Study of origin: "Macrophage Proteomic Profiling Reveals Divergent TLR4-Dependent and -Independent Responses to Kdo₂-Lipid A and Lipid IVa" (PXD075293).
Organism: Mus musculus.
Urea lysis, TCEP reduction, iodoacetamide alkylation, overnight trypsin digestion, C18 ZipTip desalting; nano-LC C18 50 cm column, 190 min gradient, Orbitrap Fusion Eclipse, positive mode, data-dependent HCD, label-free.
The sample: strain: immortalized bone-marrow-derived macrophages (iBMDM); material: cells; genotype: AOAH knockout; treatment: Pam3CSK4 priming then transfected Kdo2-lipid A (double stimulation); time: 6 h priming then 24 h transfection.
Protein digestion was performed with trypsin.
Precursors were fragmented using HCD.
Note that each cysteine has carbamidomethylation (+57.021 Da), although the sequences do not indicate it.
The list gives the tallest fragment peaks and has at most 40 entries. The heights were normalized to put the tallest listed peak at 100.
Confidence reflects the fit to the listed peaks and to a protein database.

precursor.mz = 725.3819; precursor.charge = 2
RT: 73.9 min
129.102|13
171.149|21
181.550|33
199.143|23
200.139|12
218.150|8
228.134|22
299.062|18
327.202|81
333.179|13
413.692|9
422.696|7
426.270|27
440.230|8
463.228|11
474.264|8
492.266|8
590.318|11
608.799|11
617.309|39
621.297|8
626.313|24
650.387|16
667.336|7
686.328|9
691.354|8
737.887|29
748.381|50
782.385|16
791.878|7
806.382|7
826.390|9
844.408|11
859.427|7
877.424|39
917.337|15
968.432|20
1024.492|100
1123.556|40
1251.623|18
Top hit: VVQVFEGTSGIDAK (confidence 0.99)
Mods: none
Calculated mass: 1448.7511 Da
Error: -1.3 ppm
Intensity explained: 69%
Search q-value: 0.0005
Protein: V-type proton ATPase subunit B, brain isoform (Atp6v1b2, P62814)
Protein's organism: Mus musculus
Matched peaks: {"y2": 218.150, "y3": 333.179, "y6": 590.318, "y7": 691.354, "y8": 748.381, "y9": 877.424, "y10": 1024.492, "y11": 1123.556, "y12": 1251.623, "y12++": 626.313, "b2": 199.143, "b3": 327.202, "b4": 426.270, "y1-H2O": 129.102, "y2-H2O": 200.139, "y9-H2O": 859.427, "y12-H2O++": 617.309, "y13-NH3++": 667.336, "a2": 171.149, "internal VQ": 228.134}